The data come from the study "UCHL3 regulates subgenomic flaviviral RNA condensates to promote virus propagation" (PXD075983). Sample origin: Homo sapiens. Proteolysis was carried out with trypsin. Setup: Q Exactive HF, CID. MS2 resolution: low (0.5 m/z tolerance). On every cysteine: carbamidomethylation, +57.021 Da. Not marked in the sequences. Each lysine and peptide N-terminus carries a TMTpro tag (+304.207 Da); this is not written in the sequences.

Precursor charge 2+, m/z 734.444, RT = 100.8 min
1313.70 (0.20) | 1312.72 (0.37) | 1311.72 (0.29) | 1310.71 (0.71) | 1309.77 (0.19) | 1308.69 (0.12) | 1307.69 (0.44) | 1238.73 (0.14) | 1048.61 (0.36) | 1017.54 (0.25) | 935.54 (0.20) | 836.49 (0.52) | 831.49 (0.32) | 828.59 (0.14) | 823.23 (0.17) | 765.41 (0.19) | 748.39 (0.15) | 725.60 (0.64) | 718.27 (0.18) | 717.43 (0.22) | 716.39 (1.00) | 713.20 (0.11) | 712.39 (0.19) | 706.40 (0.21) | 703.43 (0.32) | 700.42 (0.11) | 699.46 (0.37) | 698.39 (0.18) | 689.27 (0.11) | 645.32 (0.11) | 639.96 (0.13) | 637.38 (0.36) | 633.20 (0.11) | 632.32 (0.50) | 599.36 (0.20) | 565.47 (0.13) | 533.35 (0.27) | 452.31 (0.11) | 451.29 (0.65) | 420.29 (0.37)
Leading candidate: DLVAQWK
Conf.: confident
Mods: only the fixed ones
Share of listed intensity explained: 47%
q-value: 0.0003
From protein: Elongin-A (ELOA, Q14241)
Protein's organism: Homo sapiens
Order not fixed by the main ion series: none
Peaks accounted for: b1 (420.29); y1 (451.29); y1 isotope (452.31); b2 (533.35); b3 (632.32); b3 isotope (633.20); y2 (637.38); b4 (703.43); p-H2O++ (725.60); y3-NH3 (748.39); y3 (765.41); b5 (831.49); y4 (836.49); y5 (935.54); b6 (1017.54); y6 (1048.61)